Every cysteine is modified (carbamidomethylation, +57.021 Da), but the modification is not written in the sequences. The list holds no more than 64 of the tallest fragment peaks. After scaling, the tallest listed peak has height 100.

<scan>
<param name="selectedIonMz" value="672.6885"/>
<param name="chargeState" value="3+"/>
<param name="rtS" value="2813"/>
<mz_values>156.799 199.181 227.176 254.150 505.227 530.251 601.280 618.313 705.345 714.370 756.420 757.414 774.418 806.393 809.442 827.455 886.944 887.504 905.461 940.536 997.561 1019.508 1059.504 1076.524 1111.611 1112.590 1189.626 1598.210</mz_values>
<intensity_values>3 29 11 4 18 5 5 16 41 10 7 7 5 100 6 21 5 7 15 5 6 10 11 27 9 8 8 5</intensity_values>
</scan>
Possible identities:
- LIASLEEALGNVTSLDQDK | very high
Mods: none; Formula: C86H146N22O33; Calculated mass: 2015.0423 Da; Bonds covered: 10 of 18; Protein's organism: Ferrimicrobium acidiphilum; Measured neutral mass: 2015.044 Da
Interpreted peaks: {"y4+": 505.227, "y5+": 618.313, "y6+": 705.345, "y7+": 806.393, "y8+": 905.461, "y9+": 1019.508, "y10+": 1076.524, "y11+": 1189.626, "b2+": 227.176, "b7+": 756.420, "b8+": 827.455, "b9+": 940.536, "b10+": 997.561, "b11+": 1111.611, "y5-NH3+": 601.280, "y10-NH3+": 1059.504, "y10-NH3++": 530.251, "y17-NH3++": 886.944, "b8-H2O+": 809.442, "a2+": 199.181}

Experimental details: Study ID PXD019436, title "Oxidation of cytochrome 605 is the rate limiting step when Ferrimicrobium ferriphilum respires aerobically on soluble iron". This one is from Ferrimicrobium acidiphilum DSM 19497. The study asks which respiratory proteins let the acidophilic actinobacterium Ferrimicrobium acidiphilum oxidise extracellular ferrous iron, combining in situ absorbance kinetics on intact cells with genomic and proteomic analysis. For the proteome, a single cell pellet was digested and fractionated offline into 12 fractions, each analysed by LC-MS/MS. The sample: strain: DSM 19497; material: cells. Protease for the digest: trypsin. The spectra come from Orbitrap Fusion, and fragmentation was by HCD.